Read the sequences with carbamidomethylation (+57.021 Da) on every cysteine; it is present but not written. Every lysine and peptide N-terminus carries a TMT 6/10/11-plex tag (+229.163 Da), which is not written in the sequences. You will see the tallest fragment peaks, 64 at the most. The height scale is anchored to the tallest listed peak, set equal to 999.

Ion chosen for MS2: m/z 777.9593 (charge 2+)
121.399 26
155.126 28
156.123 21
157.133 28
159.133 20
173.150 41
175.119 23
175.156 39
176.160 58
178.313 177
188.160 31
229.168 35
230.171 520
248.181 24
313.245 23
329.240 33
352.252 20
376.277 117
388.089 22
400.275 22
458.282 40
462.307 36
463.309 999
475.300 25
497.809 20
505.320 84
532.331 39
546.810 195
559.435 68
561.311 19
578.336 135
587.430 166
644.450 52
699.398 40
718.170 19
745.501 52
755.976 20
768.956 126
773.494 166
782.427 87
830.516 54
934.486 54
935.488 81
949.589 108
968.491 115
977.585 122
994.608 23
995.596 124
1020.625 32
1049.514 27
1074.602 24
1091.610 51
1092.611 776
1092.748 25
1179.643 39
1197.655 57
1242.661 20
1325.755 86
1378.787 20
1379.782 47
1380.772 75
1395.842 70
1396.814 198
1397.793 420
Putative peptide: KGEGFN(+0.98)SK, probability 99%
Modified residues: deamidation on N6; Elemental formula: C61[13C]12H118N13[15N]3O20; Matched intensity: 62%; Bond coverage: 7 of 7; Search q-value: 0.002; Residues the ladder does not order: none
Identified fragments: whole tag at 230.17, y1 at 376.28, y2 at 463.31, b6 2+ at 546.81, a1 at 559.44, y3-NH3 at 561.31, y3 at 578.34, b1 at 587.43, b2 at 644.45, a3 at 745.50, p-H2O 2+ at 768.96, b3 at 773.49, y5 at 782.43, b4 at 830.52, a5 at 949.59, y7 at 968.49, b5 at 977.59, b6-H2O at 1074.60, b6 at 1092.61, b7 at 1179.64

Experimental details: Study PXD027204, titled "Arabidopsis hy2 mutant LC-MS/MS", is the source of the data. Taxonomy: Arabidopsis thaliana. Peptides were produced with trypsin as the protease. Which instrument and fragmentation? Orbitrap Fusion Lumos and HCD.